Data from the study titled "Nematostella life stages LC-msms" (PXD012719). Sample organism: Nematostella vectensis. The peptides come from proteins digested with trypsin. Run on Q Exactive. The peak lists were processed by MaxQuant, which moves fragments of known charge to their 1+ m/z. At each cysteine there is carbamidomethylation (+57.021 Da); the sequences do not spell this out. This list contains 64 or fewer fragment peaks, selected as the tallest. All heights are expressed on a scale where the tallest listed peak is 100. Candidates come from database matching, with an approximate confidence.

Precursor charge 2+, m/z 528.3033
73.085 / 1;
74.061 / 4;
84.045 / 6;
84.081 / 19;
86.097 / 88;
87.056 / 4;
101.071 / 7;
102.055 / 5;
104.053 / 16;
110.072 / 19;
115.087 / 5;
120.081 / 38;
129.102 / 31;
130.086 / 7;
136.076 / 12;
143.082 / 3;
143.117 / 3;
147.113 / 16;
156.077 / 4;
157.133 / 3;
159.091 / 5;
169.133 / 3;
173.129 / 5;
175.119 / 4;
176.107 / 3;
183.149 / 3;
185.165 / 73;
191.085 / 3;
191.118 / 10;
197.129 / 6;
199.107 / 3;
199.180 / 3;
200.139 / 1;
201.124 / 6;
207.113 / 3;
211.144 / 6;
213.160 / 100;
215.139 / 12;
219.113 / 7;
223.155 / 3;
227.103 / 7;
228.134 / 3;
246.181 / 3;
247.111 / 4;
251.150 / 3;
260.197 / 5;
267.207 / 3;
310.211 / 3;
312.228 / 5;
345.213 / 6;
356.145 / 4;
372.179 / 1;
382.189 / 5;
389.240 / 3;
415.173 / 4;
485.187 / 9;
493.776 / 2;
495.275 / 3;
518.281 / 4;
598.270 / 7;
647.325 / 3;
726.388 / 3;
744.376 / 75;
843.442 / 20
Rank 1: VLVPEEELK
Confidence: 0.99
Elemental formula: C48H82N10O16; Calculated mass: 1054.5910 Da; Mass error: +1.0 ppm; Explained intensity: 69%; Cleavages seen: 7 of 8; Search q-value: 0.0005; Taxon: Nematostella vectensis; Measured neutral mass: 1054.592 Da
Peak labels:
  213.160 b2+
  86.097 imm L/I
  744.376 y6+
  185.165 a2+
  129.102 y1-H2O+
  843.442 y7+
  84.081 imm K-NH3
  147.113 y1+
  485.187 internal PEEE
  227.103 internal PE
  130.086 y1-NH3+
  598.270 internal PEEEL
  84.045 imm E-H2O
  197.129 internal VP
  312.228 b3+
  102.055 imm E
  260.197 y2+
  518.281 y4+
  356.145 internal PEE
  199.107 internal PE-CO
  647.325 y5+
  389.240 y3+
  169.133 internal VP-CO
  310.211 internal LVP
  372.179 internal EEL